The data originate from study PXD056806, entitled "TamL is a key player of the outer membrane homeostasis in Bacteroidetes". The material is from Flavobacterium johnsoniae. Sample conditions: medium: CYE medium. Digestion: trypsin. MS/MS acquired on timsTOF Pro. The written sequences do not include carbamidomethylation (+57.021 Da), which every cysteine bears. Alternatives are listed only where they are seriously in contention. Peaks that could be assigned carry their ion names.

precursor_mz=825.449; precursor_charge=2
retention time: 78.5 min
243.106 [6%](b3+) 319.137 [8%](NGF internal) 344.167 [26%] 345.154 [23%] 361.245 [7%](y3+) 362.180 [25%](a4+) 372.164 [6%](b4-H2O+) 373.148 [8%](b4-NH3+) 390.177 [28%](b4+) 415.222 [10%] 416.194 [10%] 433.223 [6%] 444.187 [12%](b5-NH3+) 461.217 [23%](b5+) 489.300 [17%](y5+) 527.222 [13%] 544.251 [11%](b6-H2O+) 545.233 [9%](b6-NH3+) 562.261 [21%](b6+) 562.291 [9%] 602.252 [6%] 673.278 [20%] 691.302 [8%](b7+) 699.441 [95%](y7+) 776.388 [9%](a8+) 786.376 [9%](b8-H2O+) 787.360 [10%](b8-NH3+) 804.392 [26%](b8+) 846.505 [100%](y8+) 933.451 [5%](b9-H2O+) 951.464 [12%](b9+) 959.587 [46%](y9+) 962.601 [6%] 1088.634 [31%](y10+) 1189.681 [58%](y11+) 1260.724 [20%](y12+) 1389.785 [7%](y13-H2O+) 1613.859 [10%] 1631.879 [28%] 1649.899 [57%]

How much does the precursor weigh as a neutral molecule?
1648.883 Da, the result of (m/z minus 1.00728) times 2.

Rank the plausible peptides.
ANGFATEIFPIGALTK
Certainty: 0.99

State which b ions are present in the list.
b3, b4, b5, b6, b7, b8 and b9.